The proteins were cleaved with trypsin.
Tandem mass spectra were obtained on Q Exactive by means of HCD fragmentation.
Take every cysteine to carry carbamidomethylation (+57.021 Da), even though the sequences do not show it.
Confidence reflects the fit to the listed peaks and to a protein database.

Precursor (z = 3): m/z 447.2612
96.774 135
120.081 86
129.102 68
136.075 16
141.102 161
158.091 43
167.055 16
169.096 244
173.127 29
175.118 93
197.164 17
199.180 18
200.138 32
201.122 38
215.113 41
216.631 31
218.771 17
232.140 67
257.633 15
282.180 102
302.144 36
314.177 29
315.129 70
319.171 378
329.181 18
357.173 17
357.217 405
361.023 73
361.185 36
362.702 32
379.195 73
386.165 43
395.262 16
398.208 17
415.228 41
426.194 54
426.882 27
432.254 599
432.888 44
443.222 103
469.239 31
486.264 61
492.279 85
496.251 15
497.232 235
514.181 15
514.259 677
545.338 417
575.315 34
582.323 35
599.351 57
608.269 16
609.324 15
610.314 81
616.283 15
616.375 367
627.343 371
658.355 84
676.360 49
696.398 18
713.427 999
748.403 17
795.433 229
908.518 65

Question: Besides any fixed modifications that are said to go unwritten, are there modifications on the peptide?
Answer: No, none.

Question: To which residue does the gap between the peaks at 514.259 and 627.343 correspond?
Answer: That is a gap of 113.084, so it matches leucine or isoleucine (L/I) (residue mass 113.084).

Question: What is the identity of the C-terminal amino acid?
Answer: Arginine, symbol R.

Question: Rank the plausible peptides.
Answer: KAENALPAILSGR
Posterior probability: 99%
Next best: nothing close

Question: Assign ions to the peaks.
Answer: int(PA-CO) (141.102) | y1-NH3 (158.091) | int(PA) (169.096) | int(LS-CO) (173.127) | y1 (175.118) | b2 (200.138) | int(LS) (201.122) | y2-NH3 (215.113) | y4²⁺ (216.631) | y2 (232.140) | b5²⁺ (257.633) | int(ALP) (282.180) | y3-NH3 (302.144) | b6²⁺ (314.177) | int(AEN) (315.129) | y3 (319.171) | b3 (329.181) | y7²⁺ (357.217) | b7²⁺ (362.702) | int(AENA) (386.165) | int(LPAI) (395.262) | y4-NH3 (415.228) | b4-NH3 (426.194) | y4 (432.254) | b4 (443.222) | a5 (486.264) | b5-H2O (496.251) | b5-NH3 (497.232) | b5 (514.259) | y5 (545.338) | y6-NH3 (599.351) | b6-NH3 (610.314) | y6 (616.375) | b6 (627.343) | y7-NH3 (696.398) | y7 (713.427) | b8 (795.433) | b9 (908.518)